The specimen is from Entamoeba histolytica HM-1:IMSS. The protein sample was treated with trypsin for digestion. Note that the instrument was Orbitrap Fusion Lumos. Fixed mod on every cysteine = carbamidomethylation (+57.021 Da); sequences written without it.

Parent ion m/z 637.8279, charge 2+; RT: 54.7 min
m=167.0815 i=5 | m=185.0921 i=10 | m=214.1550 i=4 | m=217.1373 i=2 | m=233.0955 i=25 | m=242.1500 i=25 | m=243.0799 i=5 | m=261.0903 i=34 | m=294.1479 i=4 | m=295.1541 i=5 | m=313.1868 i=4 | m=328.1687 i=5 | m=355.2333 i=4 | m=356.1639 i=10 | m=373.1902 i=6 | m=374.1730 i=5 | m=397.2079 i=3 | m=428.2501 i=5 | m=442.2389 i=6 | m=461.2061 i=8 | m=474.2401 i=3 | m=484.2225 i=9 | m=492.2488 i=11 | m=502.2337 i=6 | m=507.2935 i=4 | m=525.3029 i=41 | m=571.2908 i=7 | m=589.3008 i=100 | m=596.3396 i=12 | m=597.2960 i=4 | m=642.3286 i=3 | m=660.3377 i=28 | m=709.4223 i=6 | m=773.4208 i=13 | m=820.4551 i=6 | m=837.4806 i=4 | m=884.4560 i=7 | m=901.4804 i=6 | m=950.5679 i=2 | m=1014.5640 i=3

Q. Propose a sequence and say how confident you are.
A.
#1 EMIQLAPPTM(+15.99)K - 0.99

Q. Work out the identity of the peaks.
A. 589.3008: y5, 525.3029: y5-CH4SO, 261.0903: b2, 660.3377: y6, 233.0955: a2, 242.1500: int. IQ, 773.4208: y7, 596.3396: y6-CH4SO, 492.2488: y4, 356.1639: b3-H2O, 484.2225: b4-H2O, 884.4560: y8-NH3, 571.2908: y5-H2O, 901.4804: y8, 442.2389: y8-H2O^2, 373.1902: int. MIQ, 502.2337: b4, 709.4223: y7-CH4SO, 374.1730: b3, 428.2501: y4-CH4SO, 243.0799: b2-H2O, 295.1541: y5^2, 837.4806: y8-CH4SO, 313.1868: int. QLA, 355.2333: int. IQL, 214.1550: int. IQ-CO, 294.1479: y2, 1014.5640: y9, 474.2401: y4-H2O, 642.3286: y6-H2O, 950.5679: y9-CH4SO